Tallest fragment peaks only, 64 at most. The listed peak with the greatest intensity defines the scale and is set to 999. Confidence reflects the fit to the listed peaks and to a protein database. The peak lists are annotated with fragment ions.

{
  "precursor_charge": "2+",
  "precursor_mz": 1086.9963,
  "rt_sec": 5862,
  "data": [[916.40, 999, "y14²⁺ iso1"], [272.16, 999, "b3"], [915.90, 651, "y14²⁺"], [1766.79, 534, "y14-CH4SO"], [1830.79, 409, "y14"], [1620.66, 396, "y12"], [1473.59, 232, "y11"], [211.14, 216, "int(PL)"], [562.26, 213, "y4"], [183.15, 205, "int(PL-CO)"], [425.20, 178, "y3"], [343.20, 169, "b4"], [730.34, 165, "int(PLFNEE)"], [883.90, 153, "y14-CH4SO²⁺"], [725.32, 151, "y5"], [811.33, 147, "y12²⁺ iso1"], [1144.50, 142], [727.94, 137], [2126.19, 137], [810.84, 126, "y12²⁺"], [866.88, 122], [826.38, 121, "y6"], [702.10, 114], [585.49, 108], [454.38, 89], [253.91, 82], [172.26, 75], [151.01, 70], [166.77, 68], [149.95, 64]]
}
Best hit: TGIAPLFNEEQM(+15.99)TYHYDK
Certainty: 0.90
Formula: C97H141N23O32S; Calculated mass: 2171.9834 Da; Precursor error: -2.4 ppm; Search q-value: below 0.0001; Source protein: Superoxide dismutase (B9G79_01500, A0A1Z3N4C7); Location: 12-29; Residues whose order the peaks leave open: T1-I3, P5-L6, N8-M12, Y16-K18

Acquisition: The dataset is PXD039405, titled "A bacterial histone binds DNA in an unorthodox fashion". Recorded for this sample: organism: Bdellovibrio bacteriovorus; material: cells; extract: whole cell extract; method: Q Exactive, HCD, 120 min gradient. Enzyme: trypsin. The method of fragmentation was HCD.